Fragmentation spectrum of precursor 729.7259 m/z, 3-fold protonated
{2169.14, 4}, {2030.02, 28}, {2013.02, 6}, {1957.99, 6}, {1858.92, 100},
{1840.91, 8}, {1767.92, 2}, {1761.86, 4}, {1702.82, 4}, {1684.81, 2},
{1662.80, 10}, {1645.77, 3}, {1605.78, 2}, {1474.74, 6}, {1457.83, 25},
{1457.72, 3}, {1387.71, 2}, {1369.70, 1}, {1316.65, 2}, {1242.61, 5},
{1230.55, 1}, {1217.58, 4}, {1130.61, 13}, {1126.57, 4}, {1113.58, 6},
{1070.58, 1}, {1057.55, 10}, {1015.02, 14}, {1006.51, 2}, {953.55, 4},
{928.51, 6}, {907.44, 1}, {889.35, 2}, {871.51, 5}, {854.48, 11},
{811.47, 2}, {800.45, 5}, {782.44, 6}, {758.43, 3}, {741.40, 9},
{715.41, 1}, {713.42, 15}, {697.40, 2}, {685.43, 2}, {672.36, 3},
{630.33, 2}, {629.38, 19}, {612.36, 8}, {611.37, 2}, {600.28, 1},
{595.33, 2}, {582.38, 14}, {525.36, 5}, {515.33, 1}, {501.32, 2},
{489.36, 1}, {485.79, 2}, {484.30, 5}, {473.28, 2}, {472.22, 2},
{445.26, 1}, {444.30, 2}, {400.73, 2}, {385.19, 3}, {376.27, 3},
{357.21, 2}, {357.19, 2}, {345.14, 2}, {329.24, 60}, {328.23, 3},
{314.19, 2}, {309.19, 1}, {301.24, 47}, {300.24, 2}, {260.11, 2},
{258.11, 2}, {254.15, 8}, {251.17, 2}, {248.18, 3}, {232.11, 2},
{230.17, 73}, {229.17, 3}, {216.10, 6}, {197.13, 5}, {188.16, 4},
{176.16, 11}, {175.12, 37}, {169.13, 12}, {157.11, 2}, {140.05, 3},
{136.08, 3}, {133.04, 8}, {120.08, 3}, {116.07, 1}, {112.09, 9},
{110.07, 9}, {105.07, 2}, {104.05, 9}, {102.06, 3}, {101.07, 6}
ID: [TMT6plex]-VPVGMSQEC[Carbamidomethyl]VLEQGLRR (0.99)
Calculated mass: 2186.1503 Da
Precursor error: +2.6 ppm
Backbone bonds with an ion: 15 of 16
Stretches of unproven order: L15-R16
Peak annotations: 1858.92 -> y16, 230.17 -> intact tag, 329.24 -> b1, 301.24 -> a1, 175.12 -> y1, 629.38 -> y5, 713.42 -> b5, 582.38 -> b4, 1130.61 -> y9, 169.13 -> PV-CO internal, 854.48 -> y7-NH3, 1662.80 -> y14, 1057.55 -> b8, 104.05 -> imm. M, 741.40 -> y6-NH3, 112.09 -> imm. R-NH3, 254.15 -> PVG internal, 612.36 -> y5-NH3, 133.04 -> imm. C(cam), 1840.91 -> y16-H2O, 216.10 -> SQ internal, 1113.58 -> y9-NH3, 2013.02 -> b16, 101.07 -> imm. Q, 782.44 -> b6-H2O, 1474.74 -> y12, 928.51 -> b7, 800.45 -> b6, 871.51 -> y7, 525.36 -> b3, 197.13 -> PV internal, 484.30 -> y4-NH3, 1242.61 -> y10-NH3, 953.55 -> y8-NH3, 1761.86 -> y15, 1217.58 -> b9, 102.06 -> imm. E, 758.43 -> y6, 1645.77 -> y14-NH3, 1457.72 -> y12-NH3, 385.19 -> PVGM internal, 630.33 -> y10++, 685.43 -> a5, 345.14 -> SQE internal, 232.11 -> C[Carbamidomethyl]V-CO internal, 157.11 -> y1-H2O, 501.32 -> y4, 258.11 -> QE internal, 260.11 -> C[Carbamidomethyl]V internal, 444.30 -> y3, 314.19 -> y2-NH3, 485.79 -> y8++, 1316.65 -> b10, 1387.71 -> y11, 251.17 -> y4++, 1605.78 -> y13, 472.22 -> PVGMS internal, 600.28 -> PVGMSQ internal, 1369.70 -> y11-H2O

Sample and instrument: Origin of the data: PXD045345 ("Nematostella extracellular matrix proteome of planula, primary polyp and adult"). The origin of the sample is Nematostella vectensis. Sample conditions: material: decellularized mesoglea (extracellular matrix). Protein cleavage by trypsin. MS used: Q Exactive.